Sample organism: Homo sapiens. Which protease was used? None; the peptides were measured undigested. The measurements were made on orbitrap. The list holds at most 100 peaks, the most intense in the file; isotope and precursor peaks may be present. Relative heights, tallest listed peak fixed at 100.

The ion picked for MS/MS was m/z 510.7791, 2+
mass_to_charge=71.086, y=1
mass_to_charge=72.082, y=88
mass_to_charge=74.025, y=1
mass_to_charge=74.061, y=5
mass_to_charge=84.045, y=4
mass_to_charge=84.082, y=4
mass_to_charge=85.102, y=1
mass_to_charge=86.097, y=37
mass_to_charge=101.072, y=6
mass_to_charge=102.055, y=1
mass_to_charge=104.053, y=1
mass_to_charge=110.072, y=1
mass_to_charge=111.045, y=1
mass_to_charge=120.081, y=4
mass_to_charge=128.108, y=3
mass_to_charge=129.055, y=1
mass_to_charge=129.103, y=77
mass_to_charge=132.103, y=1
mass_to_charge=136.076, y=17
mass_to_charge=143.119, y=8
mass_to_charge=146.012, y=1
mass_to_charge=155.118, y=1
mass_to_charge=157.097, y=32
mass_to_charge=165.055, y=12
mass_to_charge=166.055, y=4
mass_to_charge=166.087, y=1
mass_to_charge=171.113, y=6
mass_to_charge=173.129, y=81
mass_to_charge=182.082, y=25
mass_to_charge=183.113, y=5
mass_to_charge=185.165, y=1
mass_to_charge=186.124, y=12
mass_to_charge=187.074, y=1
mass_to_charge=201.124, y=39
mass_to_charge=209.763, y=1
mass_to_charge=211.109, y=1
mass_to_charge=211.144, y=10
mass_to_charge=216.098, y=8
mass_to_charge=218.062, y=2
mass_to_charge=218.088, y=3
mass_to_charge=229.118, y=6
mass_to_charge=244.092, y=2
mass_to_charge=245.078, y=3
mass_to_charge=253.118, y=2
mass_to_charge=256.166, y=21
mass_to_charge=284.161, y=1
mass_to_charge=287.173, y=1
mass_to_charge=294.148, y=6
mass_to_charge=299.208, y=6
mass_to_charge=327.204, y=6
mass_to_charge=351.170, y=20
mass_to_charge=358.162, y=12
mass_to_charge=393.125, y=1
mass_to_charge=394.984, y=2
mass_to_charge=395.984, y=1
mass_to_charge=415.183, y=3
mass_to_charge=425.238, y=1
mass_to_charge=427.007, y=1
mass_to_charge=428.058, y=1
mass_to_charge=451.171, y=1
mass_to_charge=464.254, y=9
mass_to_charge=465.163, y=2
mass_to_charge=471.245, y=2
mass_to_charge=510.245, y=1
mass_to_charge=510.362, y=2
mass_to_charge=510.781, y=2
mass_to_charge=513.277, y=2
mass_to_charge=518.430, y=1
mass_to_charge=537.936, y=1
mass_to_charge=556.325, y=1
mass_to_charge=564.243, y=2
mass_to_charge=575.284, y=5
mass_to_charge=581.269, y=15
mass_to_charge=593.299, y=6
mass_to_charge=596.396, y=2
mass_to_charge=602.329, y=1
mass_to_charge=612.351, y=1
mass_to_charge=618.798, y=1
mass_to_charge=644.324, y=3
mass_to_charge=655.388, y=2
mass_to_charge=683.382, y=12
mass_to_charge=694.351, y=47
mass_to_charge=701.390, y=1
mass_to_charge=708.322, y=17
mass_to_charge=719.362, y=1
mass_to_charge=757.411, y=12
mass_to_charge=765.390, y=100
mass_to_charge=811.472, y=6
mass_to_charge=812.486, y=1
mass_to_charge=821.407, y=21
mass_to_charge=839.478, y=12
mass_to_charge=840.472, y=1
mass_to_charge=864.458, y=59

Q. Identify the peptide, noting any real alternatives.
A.
1. GVVAIRDGAY | 99%

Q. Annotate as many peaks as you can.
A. [(182.082, "y1"), (253.118, "y2"), (581.269, "y5"), (694.351, "y6"), (765.390, "y7"), (864.458, "y8"), (157.097, "b2"), (256.166, "b3"), (327.204, "b4"), (839.478, "b9"), (564.243, "y5-NH3"), (129.103, "a2"), (299.208, "a4"), (510.781, "parent^2+"), (143.119, "int. VA-CO"), (171.113, "int. VA"), (244.092, "int. DGA"), (72.082, "immonium V"), (86.097, "immonium L/I"), (136.076, "immonium Y")]

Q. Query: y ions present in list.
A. y1, y2, y5, y6, y7 and y8.

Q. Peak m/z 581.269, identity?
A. m/z: 581.269 | Ion: y5 | Description: the last 5 residues (RDGAY), charge 1+

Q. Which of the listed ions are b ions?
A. b2, b3, b4 and b9.